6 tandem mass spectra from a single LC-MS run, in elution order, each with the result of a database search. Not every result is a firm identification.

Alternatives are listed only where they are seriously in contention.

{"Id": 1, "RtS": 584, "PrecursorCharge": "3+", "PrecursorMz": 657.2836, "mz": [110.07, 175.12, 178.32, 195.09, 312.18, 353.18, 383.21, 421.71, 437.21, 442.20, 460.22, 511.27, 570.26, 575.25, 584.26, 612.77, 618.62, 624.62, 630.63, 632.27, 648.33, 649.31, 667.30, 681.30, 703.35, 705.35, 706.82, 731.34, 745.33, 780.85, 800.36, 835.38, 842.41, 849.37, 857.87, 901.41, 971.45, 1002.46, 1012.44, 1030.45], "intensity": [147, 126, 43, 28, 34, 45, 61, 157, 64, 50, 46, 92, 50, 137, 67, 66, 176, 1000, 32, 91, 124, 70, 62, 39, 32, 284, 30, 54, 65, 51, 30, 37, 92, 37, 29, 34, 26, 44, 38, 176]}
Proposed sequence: [TMT6plex]-DDDGVS[Phospho]TEHGHQAHR [fair]; [TMT6plex]-DDDGVST[Phospho]EHGHQAHR [speculative]
Too few site-determining ions to place the modification firmly.
Precursor neutral mass: 1968.829 Da
What each peak is (first sequence):
175.12 → y1
312.18 → y2
383.21 → y3
511.27 → y4
648.33 → y5
705.35 → y6
353.18 → y6(2+)
842.41 → y7
421.71 → y7(2+)
971.45 → y8
460.22 → b2
575.25 → b3
632.27 → b4
731.34 → b5
649.31 → y12-H3PO4(2+)
706.82 → y13-H3PO4(2+)
800.36 → b6-H3PO4
901.41 → b7-H3PO4
1030.45 → b8-H3PO4
584.26 → b9-H3PO4(2+)
612.77 → b10-H3PO4(2+)
681.30 → b11-H3PO4(2+)
745.33 → b12-H3PO4(2+)
780.85 → b13-H3PO4(2+)
849.37 → b14-H3PO4(2+)
703.35 → a5
624.62 → p-H3PO4(3+)
195.09 → int HG
110.07 → imm(H)

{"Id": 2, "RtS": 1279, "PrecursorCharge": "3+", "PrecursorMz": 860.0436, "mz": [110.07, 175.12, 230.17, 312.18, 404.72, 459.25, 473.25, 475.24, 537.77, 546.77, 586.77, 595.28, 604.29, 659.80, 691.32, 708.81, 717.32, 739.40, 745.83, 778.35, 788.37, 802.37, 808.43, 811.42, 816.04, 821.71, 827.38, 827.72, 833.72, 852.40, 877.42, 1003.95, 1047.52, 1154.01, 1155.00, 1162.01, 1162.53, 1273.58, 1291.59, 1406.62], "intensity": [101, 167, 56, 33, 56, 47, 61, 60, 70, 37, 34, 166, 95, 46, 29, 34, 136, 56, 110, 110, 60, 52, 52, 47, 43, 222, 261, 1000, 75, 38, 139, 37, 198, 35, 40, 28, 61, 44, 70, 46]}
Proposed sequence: [TMT6plex]-Q[Deamidated]RS[Phospho]HSHEDEDGIVSSEYHR [good]
Theoretical neutral mass: 2577.1084 Da
Precursor neutral mass: 2577.109 Da
What each peak is:
175.12 → y1
312.18 → y2
475.24 → y3
604.29 → y4
691.32 → y5
778.35 → y6
877.42 → y7
1047.52 → y9
1291.59 → y11
1406.62 → y12
1273.58 → y11-H2O
808.43 → b5-H3PO4
404.72 → b5-H3PO4(2+)
473.25 → b6-H3PO4(2+)
537.77 → b7-H3PO4(2+)
595.28 → b8-H3PO4(2+)
659.80 → b9-H3PO4(2+)
717.32 → b10-H3PO4(2+)
745.83 → b11-H3PO4(2+)
802.37 → b12-H3PO4(2+)
827.38 → p-H3PO4(3+)
110.07 → imm(H)
230.17 → cleaved tag

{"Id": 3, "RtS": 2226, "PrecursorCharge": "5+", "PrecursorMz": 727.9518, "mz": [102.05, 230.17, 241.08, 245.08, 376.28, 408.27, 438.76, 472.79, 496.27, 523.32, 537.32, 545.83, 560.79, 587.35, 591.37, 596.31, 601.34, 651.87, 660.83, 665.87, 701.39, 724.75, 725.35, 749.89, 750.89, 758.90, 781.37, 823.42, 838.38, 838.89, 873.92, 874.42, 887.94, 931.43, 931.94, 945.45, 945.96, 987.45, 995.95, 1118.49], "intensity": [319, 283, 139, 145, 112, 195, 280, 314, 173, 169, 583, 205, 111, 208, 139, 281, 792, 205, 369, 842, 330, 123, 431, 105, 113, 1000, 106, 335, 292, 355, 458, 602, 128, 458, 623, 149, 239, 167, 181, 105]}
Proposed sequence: [TMT6plex]-K[TMT6plex]VEEEQEADEEDVS[Dehydrated]EEEAEDREGASK[TMT6plex] [fair]; [TMT6plex]-K[TMT6plex]VEEEQEADEEDVSE[Dehydrated]EEAEDREGASK[TMT6plex] [speculative]; [TMT6plex]-K[TMT6plex]VEEEQEADEEDVSEE[Dehydrated]EAEDREGASK[TMT6plex] [speculative]
Too few site-determining ions to place the modification firmly.
Precursor neutral mass: 3634.723 Da
What each peak is (first sequence):
376.28 → y1
591.37 → y4
438.76 → y6(2+)
496.27 → y7(2+)
560.79 → y8(2+)
596.31 → y9(2+)
660.83 → y10(2+)
725.35 → y11(2+)
873.92 → y14(2+)
931.43 → y15(2+)
995.95 → y16(2+)
408.27 → b3(2+)
472.79 → b4(2+)
537.32 → b5(2+)
601.34 → b6(2+)
665.87 → b7(2+)
701.39 → b8(2+)
758.90 → b9(2+)
823.42 → b10(2+)
887.94 → b11(2+)
945.45 → b12(2+)
987.45 → y16-NH3(2+)
749.89 → b9-H2O(2+)
245.08 → int DE
102.05 → imm(E)
230.17 → cleaved tag
874.42 → y14(2+) iso1
931.94 → y15(2+) iso1
945.96 → b12(2+) iso1

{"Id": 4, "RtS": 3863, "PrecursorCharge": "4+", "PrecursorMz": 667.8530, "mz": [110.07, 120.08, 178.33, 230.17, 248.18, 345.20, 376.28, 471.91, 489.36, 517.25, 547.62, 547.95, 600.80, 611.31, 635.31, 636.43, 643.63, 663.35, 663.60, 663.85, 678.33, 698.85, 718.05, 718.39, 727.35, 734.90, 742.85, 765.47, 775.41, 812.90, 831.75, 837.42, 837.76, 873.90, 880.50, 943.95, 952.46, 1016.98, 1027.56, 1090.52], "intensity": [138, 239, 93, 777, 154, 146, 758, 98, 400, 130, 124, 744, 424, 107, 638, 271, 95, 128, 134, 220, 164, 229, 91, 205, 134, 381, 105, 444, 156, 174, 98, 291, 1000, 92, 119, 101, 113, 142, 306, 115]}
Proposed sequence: [TMT6plex]-DGDK[TMT6plex]NN[Ammonia-loss]DGRIDFDEFLK[TMT6plex] [speculative]; [TMT6plex]-DGDK[TMT6plex]N[Ammonia-loss]NDGRIDFDEFLK[TMT6plex] [speculative]
Too few site-determining ions to place the modification firmly.
Precursor neutral mass: 2667.383 Da
What each peak is (first sequence):
376.28 → y1
489.36 → y2
636.43 → y3
765.47 → y4
880.50 → y5
1027.56 → y6
734.90 → y10(2+)
718.05 → y14(3+)
775.41 → y16(3+)
345.20 → b1
517.25 → b3
600.80 → b7(2+)
471.91 → b9(3+)
547.95 → b11(3+)
952.46 → b13(2+)
635.31 → b13(3+)
1016.98 → b14(2+)
678.33 → b14(3+)
1090.52 → b15(2+)
727.35 → b15(3+)
698.85 → b9-NH3(2+)
812.90 → b11-NH3(2+)
943.95 → b13-NH3(2+)
663.35 → p-H2O(4+)
663.60 → p-NH3(4+)
120.08 → imm(F)
230.17 → cleaved tag
663.85 → p-NH3(4+) iso1
718.39 → y14(3+) iso1

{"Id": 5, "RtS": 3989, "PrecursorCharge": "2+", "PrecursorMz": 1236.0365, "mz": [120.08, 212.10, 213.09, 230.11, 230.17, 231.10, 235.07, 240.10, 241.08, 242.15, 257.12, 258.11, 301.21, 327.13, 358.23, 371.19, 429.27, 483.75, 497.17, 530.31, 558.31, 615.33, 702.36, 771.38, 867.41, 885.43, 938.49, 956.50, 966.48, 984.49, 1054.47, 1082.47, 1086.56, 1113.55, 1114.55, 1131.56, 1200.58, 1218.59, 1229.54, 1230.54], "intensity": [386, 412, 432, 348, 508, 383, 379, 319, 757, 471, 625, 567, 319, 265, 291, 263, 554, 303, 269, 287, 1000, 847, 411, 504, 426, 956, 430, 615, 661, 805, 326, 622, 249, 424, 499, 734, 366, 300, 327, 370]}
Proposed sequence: [TMT6plex]-AGAEGSS[Phospho]NVFSM[Oxidation]FDQTQIQE [good]
Theoretical neutral mass: 2470.0562 Da
Precursor neutral mass: 2470.058 Da
Specificity: one end was not made by the enzyme
What each peak is:
301.21 → b1
358.23 → b2
429.27 → b3
558.31 → b4
615.33 → b5
702.36 → b6
1082.47 → b9
1229.54 → b10
258.11 → y2-H2O
371.19 → y3-H2O
771.38 → b7-H3PO4
885.43 → b8-H3PO4
984.49 → b9-H3PO4
1131.56 → b10-H3PO4
1218.59 → b11-H3PO4
530.31 → a4
1054.47 → a9
212.10 → int QT-H2O
230.11 → int QT
235.07 → int SM[Oxidation]
242.15 → int QI
497.17 → int SM[Oxidation]FD
120.08 → imm(F)
230.17 → cleaved tag
1230.54 → b10 iso1

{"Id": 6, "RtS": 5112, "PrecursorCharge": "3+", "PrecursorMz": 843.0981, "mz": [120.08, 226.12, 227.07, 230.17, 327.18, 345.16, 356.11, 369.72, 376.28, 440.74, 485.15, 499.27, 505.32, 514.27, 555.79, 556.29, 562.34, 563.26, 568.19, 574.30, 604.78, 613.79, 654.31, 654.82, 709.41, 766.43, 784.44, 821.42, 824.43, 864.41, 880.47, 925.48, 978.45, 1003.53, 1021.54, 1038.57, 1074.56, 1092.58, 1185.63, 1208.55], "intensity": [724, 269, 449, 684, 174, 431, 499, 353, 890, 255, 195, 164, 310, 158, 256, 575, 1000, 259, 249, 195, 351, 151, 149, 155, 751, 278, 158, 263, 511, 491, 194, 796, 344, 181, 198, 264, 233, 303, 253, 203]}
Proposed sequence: [TMT6plex]-EAS[Phospho]GPINFTVFLTMFGEK[TMT6plex] as its M+1 isotope [good]
Theoretical neutral mass: 2525.2683 Da
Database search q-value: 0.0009
Precursor neutral mass: 2526.272 Da (M+1 peak)
What each peak is:
376.28 → y1
505.32 → y2
562.34 → y3
709.41 → y4
864.41 → b6
978.45 → b7
499.27 → b3-H3PO4
556.29 → b4-H3PO4
766.43 → b6-H3PO4
880.47 → b7-H3PO4
1208.55 → b9-H2O
120.08 → imm(F)
230.17 → cleaved tag

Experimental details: This sample is of Mus musculus origin. Recorded for this sample: strain: C57BL/6J; material: quadriceps muscle; extract: TiO2 phosphopeptide enrichment (acetyl-lysine flow-through); sex: female; mixed groups: young, aged, aged + Corylin, pooled reference. Protease for the digest: trypsin. The instrument used was Orbitrap Fusion Lumos.